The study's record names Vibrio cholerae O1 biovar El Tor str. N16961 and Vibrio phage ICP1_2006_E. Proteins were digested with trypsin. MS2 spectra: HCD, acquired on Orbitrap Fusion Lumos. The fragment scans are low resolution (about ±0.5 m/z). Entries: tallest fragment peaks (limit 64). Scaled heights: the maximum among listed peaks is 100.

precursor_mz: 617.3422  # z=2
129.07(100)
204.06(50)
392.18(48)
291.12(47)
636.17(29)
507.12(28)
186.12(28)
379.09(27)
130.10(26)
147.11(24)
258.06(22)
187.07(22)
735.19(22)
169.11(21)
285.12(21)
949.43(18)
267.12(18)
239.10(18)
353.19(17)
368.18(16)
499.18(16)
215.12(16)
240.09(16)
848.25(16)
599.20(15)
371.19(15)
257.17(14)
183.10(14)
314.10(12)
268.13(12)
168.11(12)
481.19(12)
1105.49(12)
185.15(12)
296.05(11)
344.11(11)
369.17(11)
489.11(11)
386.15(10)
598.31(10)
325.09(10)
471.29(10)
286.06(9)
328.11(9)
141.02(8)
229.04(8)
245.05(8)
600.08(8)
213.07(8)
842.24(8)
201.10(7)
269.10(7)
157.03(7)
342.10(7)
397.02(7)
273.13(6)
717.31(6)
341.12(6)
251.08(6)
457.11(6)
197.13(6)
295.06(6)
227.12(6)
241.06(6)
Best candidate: KGVTLVEDTSGK
Reliability: 99%
Monoisotopic mass: 1232.6612 Da
Mass error: +7.0 ppm
Matched intensity: 59%
Bond coverage: 11 of 11
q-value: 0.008
Protein match: Putative major head protein (ORF122, F1D1E5)
Residues: 252-263
Observed mass: 1232.670 Da
Explained peaks:
129.07(100) = y1-18
204.06(50) = y2
392.18(48) = y4
291.12(47) = y3
636.17(29) = y6
507.12(28) = y5
186.12(28) = b2
379.09(27) = ?
130.10(26) = ?
147.11(24) = y1
258.06(22) = ?
187.07(22) = ?
735.19(22) = y7
169.11(21) = b2-17
285.12(21) = b3
949.43(18) = y9
267.12(18) = b3-18
239.10(18) = ?
353.19(17) = ?
368.18(16) = b4-18
499.18(16) = b5
215.12(16) = ?
240.09(16) = ?
848.25(16) = y8
599.20(15) = ?
371.19(15) = ?
257.17(14) = a3
183.10(14) = ?
314.10(12) = ?
268.13(12) = ?
168.11(12) = b2-18
481.19(12) = b5-18
1105.49(12) = y11
185.15(12) = ?
296.05(11) = ?
344.11(11) = ?
369.17(11) = ?
489.11(11) = y5-18
386.15(10) = b4
598.31(10) = b6
325.09(10) = ?
471.29(10) = a5
286.06(9) = ?
328.11(9) = ?
141.02(8) = ?
229.04(8) = ?
245.05(8) = ?
600.08(8) = ?
213.07(8) = ?
842.24(8) = ?
201.10(7) = ?
269.10(7) = ?
157.03(7) = ?
342.10(7) = ?
397.02(7) = ?
273.13(6) = y3-18
717.31(6) = y7-18
341.12(6) = ?
251.08(6) = ?
457.11(6) = ?
197.13(6) = ?
295.06(6) = ?
227.12(6) = ?
241.06(6) = ?